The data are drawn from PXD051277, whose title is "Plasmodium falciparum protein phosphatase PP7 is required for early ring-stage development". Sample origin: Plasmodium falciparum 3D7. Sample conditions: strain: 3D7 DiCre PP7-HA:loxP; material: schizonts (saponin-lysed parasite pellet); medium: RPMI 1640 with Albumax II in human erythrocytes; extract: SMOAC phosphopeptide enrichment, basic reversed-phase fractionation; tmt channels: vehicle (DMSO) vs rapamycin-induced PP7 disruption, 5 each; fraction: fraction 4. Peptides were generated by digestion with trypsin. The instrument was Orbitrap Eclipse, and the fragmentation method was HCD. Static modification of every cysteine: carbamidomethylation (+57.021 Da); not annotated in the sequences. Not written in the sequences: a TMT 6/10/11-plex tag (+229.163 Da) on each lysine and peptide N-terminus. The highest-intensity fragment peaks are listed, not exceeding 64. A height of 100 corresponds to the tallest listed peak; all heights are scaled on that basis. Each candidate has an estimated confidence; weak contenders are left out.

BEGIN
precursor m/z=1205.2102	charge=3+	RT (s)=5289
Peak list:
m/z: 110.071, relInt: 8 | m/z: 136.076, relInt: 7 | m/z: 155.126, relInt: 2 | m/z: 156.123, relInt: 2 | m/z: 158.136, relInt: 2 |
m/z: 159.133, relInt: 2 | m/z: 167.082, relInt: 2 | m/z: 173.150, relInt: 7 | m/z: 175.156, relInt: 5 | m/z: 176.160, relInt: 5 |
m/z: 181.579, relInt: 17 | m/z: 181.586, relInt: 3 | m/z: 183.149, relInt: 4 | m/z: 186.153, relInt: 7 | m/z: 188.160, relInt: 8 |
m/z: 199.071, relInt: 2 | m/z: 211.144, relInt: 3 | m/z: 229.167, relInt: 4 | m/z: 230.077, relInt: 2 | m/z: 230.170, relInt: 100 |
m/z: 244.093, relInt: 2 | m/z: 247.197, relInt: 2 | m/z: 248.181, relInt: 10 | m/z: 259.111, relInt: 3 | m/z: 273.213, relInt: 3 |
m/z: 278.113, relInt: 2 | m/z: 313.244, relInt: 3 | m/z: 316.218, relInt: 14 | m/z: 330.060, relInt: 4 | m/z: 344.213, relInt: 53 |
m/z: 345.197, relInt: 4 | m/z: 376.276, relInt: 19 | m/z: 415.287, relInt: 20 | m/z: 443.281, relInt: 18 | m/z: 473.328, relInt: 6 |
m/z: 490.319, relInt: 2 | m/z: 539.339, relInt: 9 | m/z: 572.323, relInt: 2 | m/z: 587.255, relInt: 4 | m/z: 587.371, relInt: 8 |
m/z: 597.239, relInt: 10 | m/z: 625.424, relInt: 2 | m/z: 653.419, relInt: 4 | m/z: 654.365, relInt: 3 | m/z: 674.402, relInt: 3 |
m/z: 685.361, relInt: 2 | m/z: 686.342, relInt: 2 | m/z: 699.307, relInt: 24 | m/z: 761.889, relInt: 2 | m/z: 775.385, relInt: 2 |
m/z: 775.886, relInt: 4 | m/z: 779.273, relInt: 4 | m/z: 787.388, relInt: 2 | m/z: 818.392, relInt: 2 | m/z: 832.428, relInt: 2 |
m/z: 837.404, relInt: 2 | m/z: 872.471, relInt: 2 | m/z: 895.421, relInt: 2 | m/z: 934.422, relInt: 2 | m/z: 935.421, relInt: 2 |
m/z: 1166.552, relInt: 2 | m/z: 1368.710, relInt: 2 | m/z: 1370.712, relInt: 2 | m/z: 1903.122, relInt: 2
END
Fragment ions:
y1 +K: 376.276
y2 +Y: 539.339
y3 +D: 654.365
b1 +N: 344.213
b2 +V: 443.281
b4 +PL: 653.419
b12^2: 837.404
y10-H3PO4: 1368.710
a1: 316.218
a2: 415.287
a4: 625.424
imm Y: 136.076
tag ion: 230.170
ID: NVPLYNERNNDDDEDDGISS[+79.9663]TMRDYK
Est. probability: 0.35
Alternative assignments: NVPLYNERNNDDDEDDGIS[+79.9663]STMRDYK [0.30]; NVPLYNERNNDDDEDDGISST[+79.9663]MRDYK [0.20]
Same sequence; the site is what is uncertain.
Protein match: U1 small nuclear ribonucleoprotein 70 kDa homolog, putative (PF3D7_1367100, Q8ID37)
Protein's organism: Plasmodium falciparum
Neutral mass: 3612.609 Da